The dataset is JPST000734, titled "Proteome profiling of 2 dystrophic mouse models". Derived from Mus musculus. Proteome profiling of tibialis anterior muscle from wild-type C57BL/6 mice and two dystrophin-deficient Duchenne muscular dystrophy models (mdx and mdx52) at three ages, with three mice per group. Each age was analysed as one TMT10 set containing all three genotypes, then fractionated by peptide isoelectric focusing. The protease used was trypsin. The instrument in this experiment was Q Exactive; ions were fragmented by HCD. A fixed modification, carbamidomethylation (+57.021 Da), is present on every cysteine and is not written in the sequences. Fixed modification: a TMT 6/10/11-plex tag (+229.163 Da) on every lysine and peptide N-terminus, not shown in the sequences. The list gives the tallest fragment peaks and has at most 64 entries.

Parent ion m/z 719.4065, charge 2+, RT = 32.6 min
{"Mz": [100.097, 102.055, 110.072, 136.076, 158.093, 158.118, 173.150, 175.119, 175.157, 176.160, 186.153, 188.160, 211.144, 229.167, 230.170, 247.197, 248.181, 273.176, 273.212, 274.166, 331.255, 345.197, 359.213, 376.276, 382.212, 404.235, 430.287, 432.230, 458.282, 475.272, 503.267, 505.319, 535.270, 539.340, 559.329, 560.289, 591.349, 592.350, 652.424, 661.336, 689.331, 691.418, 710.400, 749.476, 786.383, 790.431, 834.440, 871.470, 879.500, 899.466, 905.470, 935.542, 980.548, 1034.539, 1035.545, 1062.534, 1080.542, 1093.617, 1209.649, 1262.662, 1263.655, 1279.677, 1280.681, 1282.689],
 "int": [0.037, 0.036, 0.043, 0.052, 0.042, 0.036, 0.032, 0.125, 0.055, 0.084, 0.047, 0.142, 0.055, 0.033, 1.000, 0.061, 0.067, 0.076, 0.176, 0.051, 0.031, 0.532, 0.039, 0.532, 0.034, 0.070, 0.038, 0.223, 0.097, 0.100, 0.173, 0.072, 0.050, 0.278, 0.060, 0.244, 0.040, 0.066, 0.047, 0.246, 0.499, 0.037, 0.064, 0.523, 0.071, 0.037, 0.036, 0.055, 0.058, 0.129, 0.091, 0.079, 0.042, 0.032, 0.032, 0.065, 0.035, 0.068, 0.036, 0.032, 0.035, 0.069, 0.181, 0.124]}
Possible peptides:
#1 DSAGEPLYK	99%
Formula: C59[13C]8H106N12[15N]2O20 | Bonds covered: 8 of 8 | Precursor neutral mass: 1436.798 Da
Assigned peaks: 230.170 is cleaved tag | 376.276 is y1 | 345.197 is b1 | 749.476 is y4 | 689.331 is b5 | 539.340 is y2 | 661.336 is a5 | 560.289 is b4 | 432.230 is b2 | 503.267 is b3 | 899.466 is b7 | 475.272 is a3 | 935.542 is y6 | 786.383 is b6 | 404.235 is a2 | 1093.617 is y8 | 1062.534 is b8 | 710.400 is parent-H2O++ | 211.144 is int. PL | 871.470 is a7 | 136.076 is immonium Y | 652.424 is y3 | 102.055 is immonium E | 1035.545 is a8 isotope | 1034.539 is a8